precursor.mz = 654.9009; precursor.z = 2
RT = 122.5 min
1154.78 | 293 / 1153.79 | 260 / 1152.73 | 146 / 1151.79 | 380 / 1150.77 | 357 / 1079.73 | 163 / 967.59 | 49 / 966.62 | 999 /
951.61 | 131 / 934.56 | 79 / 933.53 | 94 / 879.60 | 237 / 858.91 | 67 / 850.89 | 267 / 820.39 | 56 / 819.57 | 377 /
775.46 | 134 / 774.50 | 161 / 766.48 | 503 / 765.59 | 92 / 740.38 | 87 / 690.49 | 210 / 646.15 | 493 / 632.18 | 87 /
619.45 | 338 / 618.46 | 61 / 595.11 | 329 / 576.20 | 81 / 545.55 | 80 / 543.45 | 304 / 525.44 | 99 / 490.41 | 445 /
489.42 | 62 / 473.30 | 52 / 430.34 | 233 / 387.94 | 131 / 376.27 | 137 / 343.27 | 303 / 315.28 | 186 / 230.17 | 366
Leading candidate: [TMT6plex]-ISLFENK[TMT6plex]
Confidence: near certain
Modifications: a TMT 6/10/11-plex tag on the N-terminus and a TMT 6/10/11-plex tag on K7; Error: +1.3 ppm; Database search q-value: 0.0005; From protein: Beta/gamma crystallin domain-containing protein 1 (CRYBG1, Q9Y4K1); Protein positions: 681-687; Neutral mass: 1307.787 Da; Order not fixed by the main ion series: none
Fragment matches:
mz,ion
966.62,y6
766.48,y4
646.15,p-H2O++
490.41,y2
819.57,b5
619.45,y3
543.45,b3
343.27,b1
879.60,y5
430.34,b2
690.49,b4
315.28,a1
376.27,y1
525.44,b3-H2O
933.53,b6
820.39,b5 isotope
473.30,y2-NH3
967.59,y6 isotope

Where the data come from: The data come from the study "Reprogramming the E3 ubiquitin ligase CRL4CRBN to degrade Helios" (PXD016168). Sample organism: Homo sapiens. Sample details: run type: fraction series; strain: Jurkat; material: cells; health: T-cell acute lymphoblastic leukemia cell line; time: 4 hours; tmt channels: vehicle (DMSO) x3, ALV1 1 µM, ALV2 1 µM; fraction: 12. Cleavage enzyme: trypsin. Instrument: Orbitrap Fusion Lumos, CID. Expect fragment mass errors of up to 0.5 m/z.